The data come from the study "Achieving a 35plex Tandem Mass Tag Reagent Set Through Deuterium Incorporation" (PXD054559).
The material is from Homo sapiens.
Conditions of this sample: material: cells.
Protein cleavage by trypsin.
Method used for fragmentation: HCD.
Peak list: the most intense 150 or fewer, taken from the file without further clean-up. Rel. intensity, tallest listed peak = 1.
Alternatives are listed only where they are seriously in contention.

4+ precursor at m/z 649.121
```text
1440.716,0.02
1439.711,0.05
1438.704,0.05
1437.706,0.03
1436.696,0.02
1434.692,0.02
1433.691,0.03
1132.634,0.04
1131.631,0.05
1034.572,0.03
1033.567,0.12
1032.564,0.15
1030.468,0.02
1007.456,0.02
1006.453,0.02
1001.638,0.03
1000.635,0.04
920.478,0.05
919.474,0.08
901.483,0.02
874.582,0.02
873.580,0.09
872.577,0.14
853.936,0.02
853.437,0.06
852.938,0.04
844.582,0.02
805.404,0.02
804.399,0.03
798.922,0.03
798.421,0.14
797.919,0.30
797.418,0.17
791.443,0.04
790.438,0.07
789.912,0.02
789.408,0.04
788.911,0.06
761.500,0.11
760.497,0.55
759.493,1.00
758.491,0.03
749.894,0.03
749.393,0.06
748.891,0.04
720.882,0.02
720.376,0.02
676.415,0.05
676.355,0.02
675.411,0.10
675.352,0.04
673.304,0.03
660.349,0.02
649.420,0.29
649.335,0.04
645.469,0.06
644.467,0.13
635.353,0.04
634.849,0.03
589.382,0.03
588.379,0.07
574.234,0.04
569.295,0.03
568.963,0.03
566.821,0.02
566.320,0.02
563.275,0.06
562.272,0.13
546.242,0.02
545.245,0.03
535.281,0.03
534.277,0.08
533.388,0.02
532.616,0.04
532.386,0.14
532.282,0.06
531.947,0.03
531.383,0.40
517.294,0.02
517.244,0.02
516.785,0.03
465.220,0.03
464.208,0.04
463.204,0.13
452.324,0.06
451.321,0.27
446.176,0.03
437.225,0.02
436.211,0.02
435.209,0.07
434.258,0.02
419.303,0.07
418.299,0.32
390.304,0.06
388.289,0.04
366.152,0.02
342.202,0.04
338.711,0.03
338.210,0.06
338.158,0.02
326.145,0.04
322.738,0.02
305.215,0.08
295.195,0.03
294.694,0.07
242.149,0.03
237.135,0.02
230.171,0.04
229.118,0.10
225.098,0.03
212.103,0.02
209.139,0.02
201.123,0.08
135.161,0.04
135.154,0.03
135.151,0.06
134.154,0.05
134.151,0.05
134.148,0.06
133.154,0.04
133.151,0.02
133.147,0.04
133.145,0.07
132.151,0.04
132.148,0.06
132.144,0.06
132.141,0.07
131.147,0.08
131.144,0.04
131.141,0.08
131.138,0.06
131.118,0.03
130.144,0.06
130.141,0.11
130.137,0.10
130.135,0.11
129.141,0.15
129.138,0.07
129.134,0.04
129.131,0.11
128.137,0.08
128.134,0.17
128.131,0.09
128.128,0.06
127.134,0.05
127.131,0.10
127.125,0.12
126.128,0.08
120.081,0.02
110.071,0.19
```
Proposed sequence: [+304.2071]-IILDIQPGGNHVIEDSHK[+304.2071]
Match confidence: secure, 99%
Modifications: a TMTpro tag on the N-terminus and a TMTpro tag on K18
Formula: C103[13C]14H191N27[15N]4O34
Calculated mass: 2592.4521 Da
Share of listed intensity explained: 86%
Protein: Prolyl endopeptidase-like (PREPL, Q4J6C6)
Residues: 680-697
Organism: Homo sapiens
Fragment matches: imm(H) 110.071; tag reporter 126.128; tag reporter 127.125; tag reporter 127.131; tag reporter 127.134; tag reporter 128.128; tag reporter 128.131; tag reporter 128.134; tag reporter 128.137; tag reporter 129.131; tag reporter 129.134; tag reporter 129.138; tag reporter 129.141; tag reporter 130.135; tag reporter 130.137; tag reporter 130.141; tag reporter 130.144; tag reporter 131.138; tag reporter 131.141; tag reporter 131.144; tag reporter 131.147; tag reporter 132.141; tag reporter 132.144; tag reporter 132.148; tag reporter 132.151; tag reporter 133.145; tag reporter 133.147; tag reporter 133.151; tag reporter 133.154; tag reporter 134.148; tag reporter 134.151; tag reporter 134.154; tag reporter 135.151; tag reporter 135.154; tag reporter 135.161; int(LD-CO) 201.123; int(HV-CO) 209.139; int(PGG) 212.103; int(SH) 225.098; int(LD) 229.118; int(HV) 237.135; int(IQ) 242.149; y2++ 294.694; y2++ M+1 295.195; cleaved tag 305.215; int(PGGN) 326.145; y3++ 338.210; y3++ M+1 338.711; int(ILD) 342.202; int(GGNH) 366.152; a1 390.304; b1 418.299; b1 M+1 419.303; y1 451.321; y1 M+1 452.324; int(PGGNH) 463.204; int(PGGNH) M+1 464.208; y6++ 516.785; b2 531.383; y12+++ 531.947; y12+++ M+1 532.282; b2 M+1 532.386; y12+++ M+2 532.616; b2 M+2 533.388; int(PGGNHV) 562.272; int(PGGNHV) M+1 563.275; y7++ 566.320; y7++ M+1 566.821; y2 588.379; y2 M+1 589.382; y8++ 634.849; y8++ M+1 635.353; b3 644.467; b3 M+1 645.469; y3 675.411; y3 M+1 676.415; y10++ 720.376; y10++ M+1 720.882; y11++ 748.891; y11++ M+1 749.393; y11++ M+2 749.894; b4 759.493; b4 M+1 760.497; b4 M+2 761.500; y12-NH3++ 788.911; y12-NH3++ M+1 789.408; y12-NH3++ M+2 789.912; y4 790.438; y4 M+1 791.443; y12++ 797.418; y12++ M+1 797.919; y12++ M+2 798.421; y12++ M+3 798.922; a5 844.582; y13-NH3++ 852.938; y13-NH3++ M+1 853.437; y13-NH3++ M+2 853.936; b5 872.577; b5 M+1 873.580; b5 M+2 874.582; y5 919.474; y5 M+1 920.478; b6 1000.635; b6 M+1 1001.638; y6 1032.564; y6 M+1 1033.567; y6 M+2 1034.572; y7 1131.631; y7 M+1 1132.634